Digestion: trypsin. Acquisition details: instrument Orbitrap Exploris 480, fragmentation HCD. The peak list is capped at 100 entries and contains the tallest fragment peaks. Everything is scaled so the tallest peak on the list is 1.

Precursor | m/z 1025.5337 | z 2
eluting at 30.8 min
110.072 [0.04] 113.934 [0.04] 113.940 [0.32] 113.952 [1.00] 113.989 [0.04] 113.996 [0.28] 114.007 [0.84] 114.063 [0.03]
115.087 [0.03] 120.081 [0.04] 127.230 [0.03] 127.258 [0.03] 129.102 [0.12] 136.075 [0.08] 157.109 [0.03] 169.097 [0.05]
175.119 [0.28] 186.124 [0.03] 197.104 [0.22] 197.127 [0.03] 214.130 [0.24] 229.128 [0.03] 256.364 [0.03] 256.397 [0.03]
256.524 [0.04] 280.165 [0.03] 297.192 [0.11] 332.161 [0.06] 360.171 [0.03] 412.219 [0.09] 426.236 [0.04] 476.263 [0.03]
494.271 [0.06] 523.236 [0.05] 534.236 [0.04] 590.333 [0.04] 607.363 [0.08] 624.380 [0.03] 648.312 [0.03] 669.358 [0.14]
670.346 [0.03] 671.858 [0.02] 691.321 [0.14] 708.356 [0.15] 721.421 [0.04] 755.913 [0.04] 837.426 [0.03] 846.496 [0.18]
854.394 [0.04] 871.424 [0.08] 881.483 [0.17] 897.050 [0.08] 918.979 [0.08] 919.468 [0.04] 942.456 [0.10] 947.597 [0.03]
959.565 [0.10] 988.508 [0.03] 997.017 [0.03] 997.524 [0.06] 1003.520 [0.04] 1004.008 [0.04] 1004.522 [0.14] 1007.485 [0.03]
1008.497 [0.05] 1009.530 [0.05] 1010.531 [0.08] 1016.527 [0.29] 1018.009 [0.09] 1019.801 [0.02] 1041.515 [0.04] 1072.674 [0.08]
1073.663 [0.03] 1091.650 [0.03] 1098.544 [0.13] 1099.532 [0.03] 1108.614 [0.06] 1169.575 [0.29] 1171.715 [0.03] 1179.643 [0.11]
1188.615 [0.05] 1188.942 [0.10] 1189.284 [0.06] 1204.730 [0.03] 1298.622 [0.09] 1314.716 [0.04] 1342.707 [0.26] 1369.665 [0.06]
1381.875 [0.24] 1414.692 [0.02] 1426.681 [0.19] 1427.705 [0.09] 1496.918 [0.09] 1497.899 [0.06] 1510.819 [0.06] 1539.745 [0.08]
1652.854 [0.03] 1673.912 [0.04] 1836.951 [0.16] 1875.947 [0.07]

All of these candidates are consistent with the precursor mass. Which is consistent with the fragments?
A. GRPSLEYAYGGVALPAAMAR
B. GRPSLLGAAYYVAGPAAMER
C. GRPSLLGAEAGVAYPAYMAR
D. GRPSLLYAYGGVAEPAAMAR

Answer: C

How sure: very strong
Labelled peaks:
  1016.527 precursor-H2O++
  1169.575 y11
  175.119 y1
  1342.707 b14
  214.130 b2
  197.104 b2-NH3
  1426.681 y14
  881.483 b9
  1836.951 y18
  708.356 y6
  691.321 y6-NH3
  1098.544 y10
  1179.643 b13
  942.456 y8
  1298.622 y12
  1539.745 y15
  136.075 imm. Y
  607.363 b6-NH3
  871.424 y7
  918.979 y18++
  1875.947 b19
  332.161 int AYP
  1369.665 y13
  997.524 y19++ M+1
  1510.819 b16
  1108.614 b12
  494.271 b5-NH3
  169.097 int PA
  523.236 y4-NH3
  1009.530 b11
  854.394 y7-NH3
  534.236 int PAYMA
  1314.716 a14
  755.913 b16++
  590.333 b13++
  1041.515 y9
  624.380 b6
  1652.854 y16
  997.017 y19++
  360.171 y3-NH3
  837.426 b17++
  229.128 y2-NH3
  988.508 y19-NH3++
  157.109 y1-H2O
  671.858 b14++